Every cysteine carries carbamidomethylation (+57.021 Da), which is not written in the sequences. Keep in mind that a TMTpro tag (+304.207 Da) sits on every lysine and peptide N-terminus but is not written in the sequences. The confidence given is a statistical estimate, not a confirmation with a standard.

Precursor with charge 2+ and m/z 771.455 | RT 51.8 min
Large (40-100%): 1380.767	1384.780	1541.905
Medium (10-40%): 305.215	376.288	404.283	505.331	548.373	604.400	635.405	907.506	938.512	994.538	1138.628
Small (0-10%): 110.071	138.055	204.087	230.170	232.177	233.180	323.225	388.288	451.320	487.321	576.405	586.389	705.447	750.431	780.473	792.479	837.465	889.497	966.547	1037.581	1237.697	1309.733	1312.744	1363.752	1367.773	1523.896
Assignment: VTVTSDSPK, 99%
Monoisotopic mass: 1540.8958 Da
Share of listed intensity explained: 67%
Cleavages seen: 8 of 8
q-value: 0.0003
Source protein: Solute carrier family 37 member 4 (Slc37a4, A0A0G2JTY3)
Position in protein: 325-333
Organism: Rattus norvegicus
Precursor neutral mass: 1540.895 Da
Residues the ladder does not order: none
Fragment ions: 451.320 [y1], 548.373 [y2], 635.405 [y3], 750.431 [y4], 837.465 [y5], 938.512 [y6], 1037.581 [y7], 1138.628 [y8], 404.283 [b1], 505.331 [b2], 604.400 [b3], 705.447 [b4], 792.479 [b5], 907.506 [b6], 994.538 [b7], 487.321 [b2-18], 586.389 [b3-18], 889.497 [b6-18], 376.288 [a1], 576.405 [a3], 966.547 [a7], 1541.905 [precursor], 305.215 [cleaved tag]

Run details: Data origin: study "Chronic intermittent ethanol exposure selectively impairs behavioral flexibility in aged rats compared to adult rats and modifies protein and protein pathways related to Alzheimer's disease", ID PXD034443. This one is from Rattus norvegicus. Experimental condition: material: hippocampus; time: young adult (8 weeks old at start); tmt mix: ethanol gavage and water gavage rats; fraction: 4. The protease used was trypsin. The data come from Q Exactive HF.